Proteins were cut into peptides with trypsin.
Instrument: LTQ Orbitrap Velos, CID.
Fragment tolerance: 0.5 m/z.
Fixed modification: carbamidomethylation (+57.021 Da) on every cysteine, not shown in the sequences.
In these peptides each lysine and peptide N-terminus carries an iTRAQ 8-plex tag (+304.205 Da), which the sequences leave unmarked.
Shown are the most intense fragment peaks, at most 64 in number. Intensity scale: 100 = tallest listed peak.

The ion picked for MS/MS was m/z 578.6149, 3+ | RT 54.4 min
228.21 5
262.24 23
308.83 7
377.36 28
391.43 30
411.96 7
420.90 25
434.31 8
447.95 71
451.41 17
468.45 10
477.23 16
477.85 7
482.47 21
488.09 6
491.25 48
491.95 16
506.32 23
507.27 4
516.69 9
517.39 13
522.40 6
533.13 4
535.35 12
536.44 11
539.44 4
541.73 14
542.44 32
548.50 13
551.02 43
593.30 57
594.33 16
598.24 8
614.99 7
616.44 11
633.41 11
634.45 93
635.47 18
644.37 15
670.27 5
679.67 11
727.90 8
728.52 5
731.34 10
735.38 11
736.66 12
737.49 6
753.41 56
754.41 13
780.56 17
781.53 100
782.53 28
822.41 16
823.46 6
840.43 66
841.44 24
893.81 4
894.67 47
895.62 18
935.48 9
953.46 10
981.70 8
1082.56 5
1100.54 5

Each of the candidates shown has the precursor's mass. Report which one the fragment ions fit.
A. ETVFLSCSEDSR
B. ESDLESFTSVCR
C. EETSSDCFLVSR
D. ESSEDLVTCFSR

A, i.e. ETVFLSCSEDSR. Counting the matched b and y ions gives 17 for A, 1 for B, 7 for C and 4 for D.

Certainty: secure
What each peak is:
  781.53 b4
  634.45 b3
  447.95 b5++
  840.43 y7
  593.30 y5
  753.41 y6
  491.25 b6++
  894.67 b5
  551.02 y9++
  391.43 b4++
  377.36 y3 or y6++
  782.53 b4 13C
  420.90 y7++
  841.44 y7 13C
  506.32 y4
  262.24 y2
  482.47 b6-H2O++
  895.62 b5 13C
  635.47 b3 13C
  780.56 b11++
  477.23 y8++
  594.33 y5 13C
  822.41 y7-H2O
  517.39 b2-H2O
  754.41 y6 13C
  535.35 b2
  735.38 y6-H2O
  616.44 b3-H2O
  679.67 b9++
  953.46 y8
  468.45 y8-H2O++
  935.48 y8-H2O
  981.70 b6
  434.31 b1
  727.90 b10-H2O++
  614.99 b8++
  823.46 y7-H2O 13C
  1100.54 y9
  1082.56 y9-H2O
  507.27 y4 13C